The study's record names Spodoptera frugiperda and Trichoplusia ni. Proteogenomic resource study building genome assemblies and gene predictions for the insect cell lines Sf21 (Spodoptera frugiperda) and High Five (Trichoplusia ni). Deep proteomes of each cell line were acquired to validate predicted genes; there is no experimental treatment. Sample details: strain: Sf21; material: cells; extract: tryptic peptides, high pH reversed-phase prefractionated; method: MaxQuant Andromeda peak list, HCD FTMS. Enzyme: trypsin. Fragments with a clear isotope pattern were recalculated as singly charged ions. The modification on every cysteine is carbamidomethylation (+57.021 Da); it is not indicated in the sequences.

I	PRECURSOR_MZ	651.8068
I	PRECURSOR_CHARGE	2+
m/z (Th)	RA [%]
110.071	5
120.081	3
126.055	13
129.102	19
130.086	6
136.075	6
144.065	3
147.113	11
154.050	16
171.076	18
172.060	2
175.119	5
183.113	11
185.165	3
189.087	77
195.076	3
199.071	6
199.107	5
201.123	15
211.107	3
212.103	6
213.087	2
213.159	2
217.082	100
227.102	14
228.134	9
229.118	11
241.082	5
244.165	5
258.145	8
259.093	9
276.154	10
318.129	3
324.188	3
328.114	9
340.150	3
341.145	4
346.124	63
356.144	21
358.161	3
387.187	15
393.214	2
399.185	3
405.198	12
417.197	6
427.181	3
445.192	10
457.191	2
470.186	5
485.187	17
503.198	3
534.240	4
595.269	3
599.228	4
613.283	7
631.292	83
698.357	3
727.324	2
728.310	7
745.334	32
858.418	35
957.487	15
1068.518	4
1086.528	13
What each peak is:
y1	147.113
y2	276.154
y3	405.198
y4	534.240
y5	631.292
y6	745.334
y7	858.418
y8	957.487
y9	1086.528
b2	217.082
b3	346.124
b4	445.192
y1-H2O	129.102
y1-NH3	130.086
y2-H2O	258.145
y3-H2O	387.187
y5-H2O	613.283
y6-H2O	727.324
y6-NH3	728.310
y9-H2O	1068.518
b2-H2O	199.071
b3-H2O	328.114
b4-H2O	427.181
a2	189.087
a3	318.129
a4	417.197
int VL-CO	185.165
int PE-CO	199.107
int EV-CO	201.123
int EV-H2O	211.107
int NP	212.103
int VL	213.159
int PE	227.102
int LN	228.134
int EV	229.118
int EE-H2O	241.082
int EE	259.093
int EEV-H2O	340.150
int NPE	341.145
int PEE	356.144
int EEV	358.161
int NPEE	470.186
int PEEE	485.187
Rank 1: SEEVLNPEEEK (99%)
Mods: none | Elemental formula: C54H87N13O24 | Calculated mass: 1301.5987 Da | Error: +0.3 ppm | Explained intensity: 86% | Residues whose order the peaks leave open: S1-E2